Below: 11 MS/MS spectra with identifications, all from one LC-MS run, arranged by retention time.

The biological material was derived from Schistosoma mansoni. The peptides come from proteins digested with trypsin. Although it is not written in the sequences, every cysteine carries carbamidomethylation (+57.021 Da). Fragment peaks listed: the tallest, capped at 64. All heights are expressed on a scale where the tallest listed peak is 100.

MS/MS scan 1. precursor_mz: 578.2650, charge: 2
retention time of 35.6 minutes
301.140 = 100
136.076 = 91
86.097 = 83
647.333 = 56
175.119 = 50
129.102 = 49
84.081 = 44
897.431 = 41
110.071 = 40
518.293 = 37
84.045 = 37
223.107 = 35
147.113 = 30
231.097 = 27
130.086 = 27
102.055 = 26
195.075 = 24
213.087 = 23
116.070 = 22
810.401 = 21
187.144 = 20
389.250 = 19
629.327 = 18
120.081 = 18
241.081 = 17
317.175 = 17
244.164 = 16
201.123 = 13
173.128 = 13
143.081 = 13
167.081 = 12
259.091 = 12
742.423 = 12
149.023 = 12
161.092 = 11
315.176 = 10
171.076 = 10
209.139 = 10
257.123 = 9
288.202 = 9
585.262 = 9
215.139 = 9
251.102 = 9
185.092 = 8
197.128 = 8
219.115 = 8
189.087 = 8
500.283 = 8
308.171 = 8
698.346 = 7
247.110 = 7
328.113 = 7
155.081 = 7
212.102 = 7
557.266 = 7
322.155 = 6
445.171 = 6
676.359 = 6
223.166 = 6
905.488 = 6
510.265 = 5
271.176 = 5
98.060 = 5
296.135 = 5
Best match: EESYEETIR (90%)
PTMs: none
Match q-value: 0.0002
Fragment matches:
- imm(E-H2O), 84.045
- imm(L/I), 86.097
- a1, 102.055
- imm(Y), 136.076
- y1, 175.119
- int(TI-CO), 187.144
- int(TI-H2O), 197.128
- int(TI), 215.139
- int(SY-CO), 223.107
- a2, 231.097
- b2-H2O, 241.081
- int(SY), 251.102
- b2, 259.091
- y2-NH3, 271.176
- y2, 288.202
- b3-H2O, 328.113
- y3, 389.250
- y4-H2O, 500.283
- y4, 518.293
- y5-H2O, 629.327
- y5, 647.333
- y6, 810.401
- y7, 897.431

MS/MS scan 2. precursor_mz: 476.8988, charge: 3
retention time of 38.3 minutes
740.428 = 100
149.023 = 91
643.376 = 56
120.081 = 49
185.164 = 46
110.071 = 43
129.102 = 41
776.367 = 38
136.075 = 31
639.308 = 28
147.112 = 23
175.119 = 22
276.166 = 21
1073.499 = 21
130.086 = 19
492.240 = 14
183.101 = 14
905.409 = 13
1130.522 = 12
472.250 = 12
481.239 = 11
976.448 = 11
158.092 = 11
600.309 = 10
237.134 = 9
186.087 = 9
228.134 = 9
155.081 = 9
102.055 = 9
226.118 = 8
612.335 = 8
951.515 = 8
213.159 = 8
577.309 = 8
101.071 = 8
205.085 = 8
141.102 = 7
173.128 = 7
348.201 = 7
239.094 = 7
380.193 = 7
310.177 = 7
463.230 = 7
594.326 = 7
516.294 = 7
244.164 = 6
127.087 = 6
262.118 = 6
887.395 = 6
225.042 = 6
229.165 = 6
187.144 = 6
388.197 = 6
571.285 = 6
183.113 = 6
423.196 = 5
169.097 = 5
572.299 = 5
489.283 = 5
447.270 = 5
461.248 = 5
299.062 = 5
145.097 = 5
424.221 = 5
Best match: INAGPAEHFSETR (99%)
PTMs: none
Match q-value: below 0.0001
Fragment matches:
- imm(E), 102.055
- imm(H), 110.071
- imm(F), 120.081
- y1-NH3, 158.092
- y1, 175.119
- int(AGP), 226.118
- b2, 228.134
- y2, 276.166
- y4, 492.240
- y5, 639.308
- y6, 776.367
- y7-H2O, 887.395
- y7, 905.409
- y8, 976.448
- y9, 1073.499
- y10, 1130.522

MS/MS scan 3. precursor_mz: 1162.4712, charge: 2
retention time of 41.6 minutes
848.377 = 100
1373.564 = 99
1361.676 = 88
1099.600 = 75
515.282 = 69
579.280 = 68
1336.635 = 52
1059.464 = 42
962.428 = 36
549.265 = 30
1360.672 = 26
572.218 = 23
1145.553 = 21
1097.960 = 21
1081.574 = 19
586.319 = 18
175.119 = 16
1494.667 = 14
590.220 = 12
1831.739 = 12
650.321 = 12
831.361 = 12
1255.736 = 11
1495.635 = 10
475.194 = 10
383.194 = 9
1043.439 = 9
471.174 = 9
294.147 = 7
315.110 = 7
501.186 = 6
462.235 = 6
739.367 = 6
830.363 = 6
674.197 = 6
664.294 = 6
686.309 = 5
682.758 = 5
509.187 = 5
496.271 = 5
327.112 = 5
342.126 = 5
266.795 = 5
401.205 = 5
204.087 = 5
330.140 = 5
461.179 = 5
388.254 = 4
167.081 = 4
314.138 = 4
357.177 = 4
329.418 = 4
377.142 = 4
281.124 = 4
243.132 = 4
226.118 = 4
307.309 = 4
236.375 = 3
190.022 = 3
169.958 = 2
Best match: AGNSYGGPSCPGCPNPSDSNSNK (90%)
PTMs: only the fixed ones
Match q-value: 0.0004
Fragment matches:
- b4, 330.140
- y4, 462.235
- b5-H2O, 475.194
- y5, 549.265
- b7-NH3, 590.220
- y6, 664.294
- y8-H2O, 830.363
- y8-NH3, 831.361
- y8, 848.377
- y9, 962.428
- y10, 1059.464
- y13, 1373.564
- y18, 1831.739

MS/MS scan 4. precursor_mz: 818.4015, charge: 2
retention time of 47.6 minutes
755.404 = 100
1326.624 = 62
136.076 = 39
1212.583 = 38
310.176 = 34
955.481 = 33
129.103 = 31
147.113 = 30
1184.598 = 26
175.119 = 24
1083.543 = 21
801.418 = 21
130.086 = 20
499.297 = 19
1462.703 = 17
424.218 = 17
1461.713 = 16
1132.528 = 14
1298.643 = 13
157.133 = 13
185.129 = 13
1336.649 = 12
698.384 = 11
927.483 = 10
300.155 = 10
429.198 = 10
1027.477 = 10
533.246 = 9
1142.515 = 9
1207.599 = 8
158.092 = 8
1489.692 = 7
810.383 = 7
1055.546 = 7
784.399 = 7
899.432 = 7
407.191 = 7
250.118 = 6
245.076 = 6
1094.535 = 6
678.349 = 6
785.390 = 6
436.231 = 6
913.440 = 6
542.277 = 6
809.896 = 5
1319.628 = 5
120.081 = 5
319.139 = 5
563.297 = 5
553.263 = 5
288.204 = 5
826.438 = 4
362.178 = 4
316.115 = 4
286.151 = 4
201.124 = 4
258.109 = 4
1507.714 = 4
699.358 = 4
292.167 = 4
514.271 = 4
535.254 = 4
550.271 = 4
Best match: LADELRQEQENYK (99%)
PTMs: none
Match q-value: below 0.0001
Fragment matches:
- y1-H2O, 129.103
- y1-NH3, 130.086
- imm(Y), 136.076
- y1, 147.113
- a2, 157.133
- b2, 185.129
- int(DE), 245.076
- int(QE), 258.109
- y2-H2O, 292.167
- b3, 300.155
- y2, 310.176
- int(ADE), 316.115
- y3-NH3, 407.191
- y3, 424.218
- b4, 429.198
- y4-H2O, 535.254
- b5, 542.277
- y4, 553.263
- b6, 698.384
- prec-NH3++, 809.896
- b7, 826.438
- a8, 927.483
- b8, 955.481
- a9, 1055.546
- b9, 1083.543
- y8, 1094.535
- a10, 1184.598
- y9, 1207.599
- b10, 1212.583
- y10-NH3, 1319.628
- b11, 1326.624
- y10, 1336.649
- b12, 1489.692

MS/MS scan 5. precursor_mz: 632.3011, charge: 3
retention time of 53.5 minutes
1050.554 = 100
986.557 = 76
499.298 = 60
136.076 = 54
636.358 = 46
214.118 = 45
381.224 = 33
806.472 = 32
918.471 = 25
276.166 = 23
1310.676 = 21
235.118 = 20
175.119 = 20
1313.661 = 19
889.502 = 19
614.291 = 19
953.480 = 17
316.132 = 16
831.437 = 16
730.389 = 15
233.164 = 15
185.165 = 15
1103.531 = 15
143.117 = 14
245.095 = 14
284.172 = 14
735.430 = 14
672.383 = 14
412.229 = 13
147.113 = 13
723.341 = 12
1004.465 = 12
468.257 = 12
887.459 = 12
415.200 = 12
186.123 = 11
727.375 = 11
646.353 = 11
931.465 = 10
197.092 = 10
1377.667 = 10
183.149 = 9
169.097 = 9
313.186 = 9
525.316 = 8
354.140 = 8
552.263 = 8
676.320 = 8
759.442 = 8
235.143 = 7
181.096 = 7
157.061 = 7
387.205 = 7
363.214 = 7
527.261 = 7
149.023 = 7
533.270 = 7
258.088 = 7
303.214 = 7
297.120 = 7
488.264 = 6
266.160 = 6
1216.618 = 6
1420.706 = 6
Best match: VNVYNSDNASTVYSPHK (99%)
PTMs: none
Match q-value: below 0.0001
Fragment matches:
- imm(Y), 136.076
- y1, 147.113
- a2, 186.123
- b2-NH3, 197.092
- b2, 214.118
- y2-H2O, 266.160
- y2, 284.172
- b3, 313.186
- y3-H2O, 363.214
- y3, 381.224
- y4, 468.257
- y5-NH3, 614.291
- y6, 730.389
- y7, 831.437
- y8, 918.471
Likely co-fragmented peptide: VIPM[+15.9949]AVHPGAVR/2 at m/z 631.86, with y1 175.119, y5 499.298, y6 636.358, y7 735.430, y10 1050.554

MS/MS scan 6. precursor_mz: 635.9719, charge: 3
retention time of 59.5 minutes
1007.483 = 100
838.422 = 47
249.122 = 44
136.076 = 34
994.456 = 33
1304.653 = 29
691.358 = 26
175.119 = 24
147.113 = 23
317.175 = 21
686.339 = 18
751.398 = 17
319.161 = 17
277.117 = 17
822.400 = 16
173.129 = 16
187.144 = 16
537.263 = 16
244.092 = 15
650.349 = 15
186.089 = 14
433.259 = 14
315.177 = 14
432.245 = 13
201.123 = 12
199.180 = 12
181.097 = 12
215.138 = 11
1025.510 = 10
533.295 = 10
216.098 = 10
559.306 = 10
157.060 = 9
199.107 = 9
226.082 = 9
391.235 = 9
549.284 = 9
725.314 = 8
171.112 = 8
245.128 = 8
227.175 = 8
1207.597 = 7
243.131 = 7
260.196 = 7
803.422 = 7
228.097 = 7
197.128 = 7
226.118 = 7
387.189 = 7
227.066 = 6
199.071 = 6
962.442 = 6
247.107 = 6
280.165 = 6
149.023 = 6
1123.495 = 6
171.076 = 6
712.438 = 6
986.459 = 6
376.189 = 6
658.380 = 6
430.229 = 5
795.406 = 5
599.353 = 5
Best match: NENPFPTVPSHHLTCR (90%)
PTMs: only the fixed ones
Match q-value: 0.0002
Fragment matches:
- y1, 175.119
- a2, 216.098
- b2-H2O, 226.082
- b2-NH3, 227.066
- b2, 244.092
- y4, 549.284
- y5, 686.339
- y8, 1007.483
- y10, 1207.597
- y11, 1304.653

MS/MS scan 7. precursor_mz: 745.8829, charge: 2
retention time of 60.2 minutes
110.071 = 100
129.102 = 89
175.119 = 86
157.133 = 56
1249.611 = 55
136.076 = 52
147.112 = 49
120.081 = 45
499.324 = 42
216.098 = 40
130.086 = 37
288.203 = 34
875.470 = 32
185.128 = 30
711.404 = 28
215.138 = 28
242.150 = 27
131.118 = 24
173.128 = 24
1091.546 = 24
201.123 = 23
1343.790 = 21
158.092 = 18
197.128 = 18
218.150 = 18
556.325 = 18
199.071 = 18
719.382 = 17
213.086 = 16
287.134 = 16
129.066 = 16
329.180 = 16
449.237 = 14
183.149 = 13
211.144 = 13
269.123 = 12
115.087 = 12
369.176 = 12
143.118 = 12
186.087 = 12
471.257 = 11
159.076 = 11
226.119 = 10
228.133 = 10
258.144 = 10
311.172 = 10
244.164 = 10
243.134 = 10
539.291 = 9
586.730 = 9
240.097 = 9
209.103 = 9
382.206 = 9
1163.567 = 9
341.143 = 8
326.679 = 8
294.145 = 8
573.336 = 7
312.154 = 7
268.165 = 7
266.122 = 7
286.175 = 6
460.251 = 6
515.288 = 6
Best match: LQSASEGVYPNGIR (99%)
PTMs: none
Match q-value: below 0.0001
Fragment matches:
- imm(Y), 136.076
- y1-NH3, 158.092
- y1, 175.119
- b2, 242.150
- int(PNG), 269.123
- int(QSA), 287.134
- y2, 288.203
- b3-H2O, 311.172
- b3-NH3, 312.154
- b3, 329.180
- b4-H2O, 382.206
- y5-NH3, 539.291
- y5, 556.325
- y6, 719.382
- y8, 875.470
- y10, 1091.546
- y12, 1249.611

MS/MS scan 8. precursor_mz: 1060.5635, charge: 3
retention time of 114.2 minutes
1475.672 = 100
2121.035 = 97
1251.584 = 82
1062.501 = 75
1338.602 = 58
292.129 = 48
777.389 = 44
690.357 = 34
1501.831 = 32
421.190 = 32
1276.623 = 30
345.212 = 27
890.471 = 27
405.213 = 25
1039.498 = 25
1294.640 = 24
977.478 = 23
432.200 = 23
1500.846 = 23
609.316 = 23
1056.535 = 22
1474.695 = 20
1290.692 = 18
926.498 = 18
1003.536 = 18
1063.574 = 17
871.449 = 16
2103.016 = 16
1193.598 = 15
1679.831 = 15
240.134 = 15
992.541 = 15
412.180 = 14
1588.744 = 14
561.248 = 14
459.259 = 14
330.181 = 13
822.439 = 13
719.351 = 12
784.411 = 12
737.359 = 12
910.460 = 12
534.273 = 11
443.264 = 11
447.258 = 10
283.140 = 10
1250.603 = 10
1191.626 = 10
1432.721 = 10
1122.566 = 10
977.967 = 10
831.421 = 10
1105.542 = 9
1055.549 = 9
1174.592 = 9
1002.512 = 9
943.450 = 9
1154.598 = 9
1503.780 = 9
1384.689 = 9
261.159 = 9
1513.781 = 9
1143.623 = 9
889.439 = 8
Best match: GAATEKPSSNLHTIGSQPIVQAGIYSLNPTK (90%)
PTMs: none
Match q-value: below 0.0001
Fragment matches:
- b4-H2O, 283.140
- y3, 345.212
- int(AGIY), 405.213
- b5-H2O, 412.180
- y4, 459.259
- y7, 822.439
- b17-H2O++, 831.421
- b10, 943.450
- y9, 992.541
- b11-NH3, 1039.498
- b11, 1056.535
- y10, 1063.574
- y11-NH3, 1174.592
- y11, 1191.626
- b12, 1193.598
- b13-H2O, 1276.623
- y12, 1290.692
- b13, 1294.640
- y14, 1500.846
- b17, 1679.831
Likely co-fragmented peptide: LFCILHSPDELHVEPCR/2 at m/z 1061.51, with b2 261.159, b3 421.190, y3 432.200, b4 534.273, y4 561.248, b7 871.449, y7 910.460, y10 1251.584, y12 1475.672

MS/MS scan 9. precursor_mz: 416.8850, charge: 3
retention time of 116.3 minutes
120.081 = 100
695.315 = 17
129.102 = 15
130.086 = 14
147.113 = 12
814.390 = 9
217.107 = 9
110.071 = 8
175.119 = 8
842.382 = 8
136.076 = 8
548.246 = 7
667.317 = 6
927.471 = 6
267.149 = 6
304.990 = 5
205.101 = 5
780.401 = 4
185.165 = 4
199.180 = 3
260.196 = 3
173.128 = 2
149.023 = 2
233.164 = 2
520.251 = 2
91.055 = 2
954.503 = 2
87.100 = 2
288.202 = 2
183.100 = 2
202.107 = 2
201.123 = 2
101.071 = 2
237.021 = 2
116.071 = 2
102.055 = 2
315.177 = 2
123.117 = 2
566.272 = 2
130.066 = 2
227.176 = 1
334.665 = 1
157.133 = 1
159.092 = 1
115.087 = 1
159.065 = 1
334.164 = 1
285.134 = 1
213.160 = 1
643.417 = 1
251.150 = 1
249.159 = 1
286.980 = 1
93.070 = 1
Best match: FFFRDEFLK (99%)
PTMs: none
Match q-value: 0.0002
Fragment matches:
- imm(E), 102.055
- imm(F), 120.081
- y1-H2O, 129.102
- y1-NH3, 130.086
- y1, 147.113
- y2, 260.196
- a2, 267.149
- int(FRDE), 548.246
- int(FFRD), 566.272
- a6, 814.390
- b6, 842.382
- y7, 954.503

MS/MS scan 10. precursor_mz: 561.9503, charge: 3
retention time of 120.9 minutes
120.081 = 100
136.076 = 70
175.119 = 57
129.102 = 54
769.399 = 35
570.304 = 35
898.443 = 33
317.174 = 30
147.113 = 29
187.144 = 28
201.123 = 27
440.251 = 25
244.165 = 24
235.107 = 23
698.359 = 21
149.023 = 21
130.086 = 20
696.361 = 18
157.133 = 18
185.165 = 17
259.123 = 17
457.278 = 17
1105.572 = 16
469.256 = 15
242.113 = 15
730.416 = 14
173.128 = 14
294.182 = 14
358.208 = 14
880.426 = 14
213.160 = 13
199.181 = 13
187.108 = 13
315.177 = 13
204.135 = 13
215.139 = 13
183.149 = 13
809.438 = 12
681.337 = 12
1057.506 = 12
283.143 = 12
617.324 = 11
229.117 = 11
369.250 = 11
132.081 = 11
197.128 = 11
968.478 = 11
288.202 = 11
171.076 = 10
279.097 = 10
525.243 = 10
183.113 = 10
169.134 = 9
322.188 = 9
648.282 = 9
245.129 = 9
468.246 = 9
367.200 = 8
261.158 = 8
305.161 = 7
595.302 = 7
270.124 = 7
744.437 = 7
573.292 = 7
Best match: TSALQEGVEAQTFFR (99%)
PTMs: none
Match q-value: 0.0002
Fragment matches:
- imm(F), 120.081
- b2-H2O, 171.076
- y1, 175.119
- b3-H2O, 242.113
- y2-NH3, 305.161
- y2, 322.188
- y3, 469.256
- y4, 570.304
- y5-NH3, 681.337
- y5, 698.359
- y6, 769.399
- y7-H2O, 880.426
- y7, 898.443

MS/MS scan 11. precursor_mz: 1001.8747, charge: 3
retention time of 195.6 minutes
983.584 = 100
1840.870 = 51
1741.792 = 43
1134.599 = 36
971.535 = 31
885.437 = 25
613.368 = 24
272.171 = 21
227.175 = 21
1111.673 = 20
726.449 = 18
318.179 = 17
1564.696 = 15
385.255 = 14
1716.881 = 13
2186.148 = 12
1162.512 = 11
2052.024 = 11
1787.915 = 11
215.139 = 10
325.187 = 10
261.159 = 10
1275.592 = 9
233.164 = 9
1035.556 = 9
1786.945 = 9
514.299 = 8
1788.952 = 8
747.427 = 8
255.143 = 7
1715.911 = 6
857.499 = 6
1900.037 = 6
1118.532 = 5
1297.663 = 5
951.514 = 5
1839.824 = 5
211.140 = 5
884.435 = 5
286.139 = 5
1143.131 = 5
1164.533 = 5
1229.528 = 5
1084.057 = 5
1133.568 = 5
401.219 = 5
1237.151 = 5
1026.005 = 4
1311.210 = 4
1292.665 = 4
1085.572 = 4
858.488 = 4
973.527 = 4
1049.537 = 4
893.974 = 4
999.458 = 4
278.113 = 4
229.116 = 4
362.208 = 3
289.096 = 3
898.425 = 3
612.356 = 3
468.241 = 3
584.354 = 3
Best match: IGFLTSTVDGLLADCESLKPTVLTTVPR (90%)
PTMs: only the fixed ones
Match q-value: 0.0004
Fragment matches:
- y2-NH3, 255.143
- y2, 272.171
- int(DGL), 286.139
- b3, 318.179
- int(FLT), 362.208
- b5-H2O, 514.299
- y16++, 893.974
- y9, 983.584
- y19++, 1035.556
- y20-H2O++, 1084.057
- y10, 1111.673
- y15, 1715.911
- y16, 1786.945
- y17, 1900.037